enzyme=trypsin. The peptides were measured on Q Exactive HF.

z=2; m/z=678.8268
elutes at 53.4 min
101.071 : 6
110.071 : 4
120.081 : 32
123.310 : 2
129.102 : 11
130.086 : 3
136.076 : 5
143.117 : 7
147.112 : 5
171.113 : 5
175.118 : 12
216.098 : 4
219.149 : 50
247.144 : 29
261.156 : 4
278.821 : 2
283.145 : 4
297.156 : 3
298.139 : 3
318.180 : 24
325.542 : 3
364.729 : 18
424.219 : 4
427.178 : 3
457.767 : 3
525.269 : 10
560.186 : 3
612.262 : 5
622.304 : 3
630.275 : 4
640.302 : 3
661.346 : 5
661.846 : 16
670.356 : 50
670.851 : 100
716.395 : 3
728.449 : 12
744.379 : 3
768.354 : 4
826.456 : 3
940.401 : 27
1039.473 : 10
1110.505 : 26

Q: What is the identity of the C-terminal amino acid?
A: Lysine, i.e. K.

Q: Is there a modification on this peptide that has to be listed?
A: No modifications to list.

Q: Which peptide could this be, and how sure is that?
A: FVAVGDQDTYNK (99%)

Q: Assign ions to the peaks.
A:
  101.071 immonium Q
  120.081 immonium F
  129.102 y1-H2O
  130.086 y1-NH3
  136.076 immonium Y
  143.117 VA-CO internal
  147.112 y1
  171.113 VA internal
  219.149 a2
  247.144 b2
  261.156 y2
  318.180 b3
  424.219 y3
  525.269 y4
  640.302 y5
  768.354 y6
  940.401 y8
  1039.473 y9
  1110.505 y10

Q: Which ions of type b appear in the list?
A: b2 and b3.

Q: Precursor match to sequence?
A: m/z (calc) = 678.8251; error = +2.4 ppm.